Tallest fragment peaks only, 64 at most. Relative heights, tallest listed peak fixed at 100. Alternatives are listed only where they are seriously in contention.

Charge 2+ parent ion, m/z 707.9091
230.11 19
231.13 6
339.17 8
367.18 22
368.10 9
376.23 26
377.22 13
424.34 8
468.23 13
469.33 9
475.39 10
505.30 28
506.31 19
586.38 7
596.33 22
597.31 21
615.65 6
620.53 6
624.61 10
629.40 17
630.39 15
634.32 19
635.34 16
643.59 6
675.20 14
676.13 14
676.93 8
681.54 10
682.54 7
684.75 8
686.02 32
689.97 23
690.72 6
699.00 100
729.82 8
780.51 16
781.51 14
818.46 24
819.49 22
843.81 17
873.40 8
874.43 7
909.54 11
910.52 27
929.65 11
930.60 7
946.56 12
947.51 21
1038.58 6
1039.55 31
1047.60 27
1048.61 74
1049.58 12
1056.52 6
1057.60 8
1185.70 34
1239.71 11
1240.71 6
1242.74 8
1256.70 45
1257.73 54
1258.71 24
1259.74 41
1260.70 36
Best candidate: [+229.1629]-FRTFEEK[+229.1629], 75% / [+229.1629]-HTQLAEEK[+229.1629] isolated at M+1, 10%
Different peptides fit this precursor.
Observed mass: 1413.804 Da
Peak annotations (first sequence):
| m/z | ion |
|---|---|
| 376.23 | y1 |
| 377.22 | b1 |
| 505.30 | y2 or a2 |
| 634.32 | y3 or b3 |
| 699.00 | p-H2O++ |
| 910.52 | b5 |
| 1038.58 | y6 |
| 1039.55 | b6 |

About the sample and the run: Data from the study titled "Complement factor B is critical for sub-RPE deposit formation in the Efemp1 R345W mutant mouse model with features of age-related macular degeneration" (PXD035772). Species of origin: Mus musculus. The study tests whether alternative complement pathway factor B (Cfb) is needed for sub-RPE deposit formation in Efemp1 R345W knock-in mice, a model with features of age-related macular degeneration. Eye proteomes from aged mice of different genotypes were compared by TMT11 multiplexed quantitative proteomics. All runs are fractions of one pooled labelled sample. Digestion of the proteins employed trypsin. Acquired on Orbitrap Fusion Lumos with CID. The fragment scans are low resolution (about ±0.5 m/z).